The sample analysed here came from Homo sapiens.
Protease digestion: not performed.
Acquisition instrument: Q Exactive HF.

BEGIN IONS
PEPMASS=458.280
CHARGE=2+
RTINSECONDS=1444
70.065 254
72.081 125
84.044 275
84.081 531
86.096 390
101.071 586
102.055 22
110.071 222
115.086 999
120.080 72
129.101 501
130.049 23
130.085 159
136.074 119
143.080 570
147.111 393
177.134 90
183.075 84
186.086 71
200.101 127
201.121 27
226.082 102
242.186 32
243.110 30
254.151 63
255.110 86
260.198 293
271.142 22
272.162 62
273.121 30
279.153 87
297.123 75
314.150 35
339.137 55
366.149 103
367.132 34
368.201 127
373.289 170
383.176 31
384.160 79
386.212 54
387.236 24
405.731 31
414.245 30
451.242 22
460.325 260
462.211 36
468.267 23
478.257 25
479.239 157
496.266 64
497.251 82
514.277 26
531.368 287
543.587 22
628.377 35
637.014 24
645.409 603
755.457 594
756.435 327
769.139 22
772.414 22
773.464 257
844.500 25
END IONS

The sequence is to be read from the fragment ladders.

The 2+ precursor at m/z 458.280 corresponds to a neutral mass of 914.545 Da.

The y ladder begins at 19.018 (water plus a proton) and is read from the C-terminus:
y1 147.111: +128.093 = K
y2 260.198: +113.087 = L/I
y3 373.289: +113.091 = L/I
y4 460.325: +87.036 = S
y5 531.368: +71.043 = A
y6 645.409: +114.041 = N
y7 773.464: +128.055 = Q
y8 844.500: +71.036 = A
From the end of the y ladder to the whole peptide (MH+): 71.05 = A

b ladder (N-terminus first), start = proton (1.007):
b2 143.080: +142.073 = a gap consistent with A + A
b3 271.142: +128.062 = Q

Peptide matched to the spectrum: AAQNASLLK, computed mass 914.519 Da. Note that the steps do not separate L from I.

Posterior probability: 99%
Fragment annotation: a2 (115.086); y6 (645.409); y7-H2O (755.457); imm Q (101.071); b2 (143.080); imm K-NH3 (84.081); y1-H2O (129.101); y1 (147.111); imm L/I (86.096); y7-NH3 (756.435); y2 (260.198); y5 (531.368); imm Q-NH3 (84.044); y4 (460.325); y7 (773.464); y3 (373.289); y1-NH3 (130.085); int(NAS-H2O) (255.110); int(ASL-H2O) (254.151); int(ASL) (272.162); int(NASL) (386.212); y6-NH3 (628.377); int(AQN) (314.150); y2-H2O (242.186); y8-NH3^2+ (414.245); int(NAS) (273.121); int(QN) (243.110); y8 (844.500); y7^2+ (387.236); b3 (271.142)